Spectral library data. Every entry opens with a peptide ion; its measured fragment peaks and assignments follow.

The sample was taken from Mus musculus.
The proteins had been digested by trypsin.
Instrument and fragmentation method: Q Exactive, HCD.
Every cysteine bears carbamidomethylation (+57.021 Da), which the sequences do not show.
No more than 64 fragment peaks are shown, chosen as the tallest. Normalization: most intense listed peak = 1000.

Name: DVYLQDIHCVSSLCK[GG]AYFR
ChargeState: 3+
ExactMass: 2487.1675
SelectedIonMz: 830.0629
mz_values: [173.13, 175.12, 183.15, 187.09, 187.11, 187.12, 215.10, 233.16, 242.15, 244.09, 244.16, 249.16, 277.15, 298.09, 322.19, 333.15, 357.18, 378.17, 392.18, 460.29, 479.73, 485.25, 491.25, 520.24, 536.28, 556.29, 607.32, 666.66, 721.03, 722.89, 731.77, 758.70, 759.37, 770.39, 798.43, 821.38, 877.93, 930.42, 935.44, 951.48, 958.46, 990.47, 990.96, 999.46, 1056.02, 1071.54, 1137.55, 1137.78, 1154.61, 1158.58, 1160.58, 1171.54, 1172.52, 1245.60, 1344.67, 1398.64, 1504.70, 1506.72, 1530.69, 1641.76, 1707.77]
intensity_values: [33, 169, 29, 45, 1000, 44, 483, 136, 26, 41, 27, 190, 138, 49, 96, 101, 97, 448, 27, 29, 109, 166, 49, 37, 32, 300, 41, 33, 40, 51, 42, 32, 50, 76, 184, 366, 133, 37, 279, 91, 384, 170, 361, 283, 447, 108, 449, 41, 46, 224, 37, 168, 49, 338, 168, 159, 285, 40, 40, 178, 35]
assignment: [null, "y1", null, null, "a2", null, "b2", null, "internal LQ", "internal QD", null, "internal YL-CO", "internal YL", "internal HC", "y2", null, "internal LQD", "b3", null, null, "y6²⁺", "y3", "b4", "internal YLQD", "y7²⁺", "y4", null, null, null, null, null, "y17³⁺", null, null, "y5", "y12²⁺", "y13²⁺", null, "y14²⁺", null, "y6", "y15-H2O²⁺", "y15-NH3²⁺", "y15²⁺", "y16²⁺", "y7", "y17²⁺", null, null, "y8", null, null, null, "y9", "y10", null, "y11", null, null, "y12", null]
P(correct): 99%